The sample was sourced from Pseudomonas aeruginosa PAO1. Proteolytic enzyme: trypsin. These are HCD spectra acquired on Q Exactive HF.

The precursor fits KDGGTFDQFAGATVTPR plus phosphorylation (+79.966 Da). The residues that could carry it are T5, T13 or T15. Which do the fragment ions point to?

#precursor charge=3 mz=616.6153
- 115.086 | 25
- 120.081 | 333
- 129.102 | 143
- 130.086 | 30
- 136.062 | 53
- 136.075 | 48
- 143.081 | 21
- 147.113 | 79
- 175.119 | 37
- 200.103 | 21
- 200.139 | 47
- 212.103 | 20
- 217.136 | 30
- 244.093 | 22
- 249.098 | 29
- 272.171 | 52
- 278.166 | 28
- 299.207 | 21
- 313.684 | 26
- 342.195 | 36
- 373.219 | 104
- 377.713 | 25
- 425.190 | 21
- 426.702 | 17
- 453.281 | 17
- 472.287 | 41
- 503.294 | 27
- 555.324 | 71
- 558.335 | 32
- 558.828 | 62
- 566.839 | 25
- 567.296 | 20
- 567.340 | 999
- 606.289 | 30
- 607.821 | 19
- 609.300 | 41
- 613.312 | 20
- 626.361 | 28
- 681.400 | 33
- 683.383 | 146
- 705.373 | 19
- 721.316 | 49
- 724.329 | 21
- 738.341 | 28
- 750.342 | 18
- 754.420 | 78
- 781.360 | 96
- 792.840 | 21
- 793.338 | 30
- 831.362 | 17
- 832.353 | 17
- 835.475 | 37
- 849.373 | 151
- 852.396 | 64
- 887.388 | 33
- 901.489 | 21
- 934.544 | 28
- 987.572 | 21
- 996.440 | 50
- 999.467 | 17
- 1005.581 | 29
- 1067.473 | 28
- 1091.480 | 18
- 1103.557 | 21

The site that agrees with y3 at 373.219 and y4 at 472.287 is T13 and not T15. Compatible with y7 at 781.360, b8 at 849.373 and y8 at 852.396: T13. Not compatible: T5. T13 bears the modification, and the peptide is KDGGTFDQFAGAT(+79.97)VTPR.

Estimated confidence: 99%
Matched peaks:
120.081 imm. F
175.119 y1
200.103 int AGA
244.093 int DQ
272.171 y2
278.166 y5-H3PO4++
313.684 y6-H3PO4++
342.195 y7-H3PO4++
373.219 y3
377.713 y8-H3PO4++
425.190 b8++
426.702 y8++
472.287 y4
555.324 y5-H3PO4
606.289 b6
626.361 y6-H3PO4
683.383 y7-H3PO4
721.316 b7
754.420 y8-H3PO4
781.360 y7
831.362 b8-H2O
832.353 b8-NH3
849.373 b8
852.396 y8
901.489 y9-H3PO4
996.440 b9
999.467 y9
1067.473 b10